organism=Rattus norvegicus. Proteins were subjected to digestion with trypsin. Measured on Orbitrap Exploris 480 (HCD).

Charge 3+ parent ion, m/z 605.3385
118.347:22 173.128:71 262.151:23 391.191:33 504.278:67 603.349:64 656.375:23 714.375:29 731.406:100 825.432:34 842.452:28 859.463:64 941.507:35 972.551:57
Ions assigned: 173.13 (a2), 262.15 (y2), 391.19 (y3), 504.28 (y4), 603.35 (y5), 714.38 (y6-NH3), 731.41 (y6), 825.43 (b8-NH3), 842.45 (b8), 859.46 (y7), 972.55 (y8)
Sequences that fit:
* TVNLDSLVLQQVLESR | fairly high, 90%
Modifications: none
Error: -0.5 ppm
Intensity explained: 88%
From protein: Gasdermin E (Gsdme, F1MAG0)
Protein positions: 136-151
Measured neutral mass: 1812.994 Da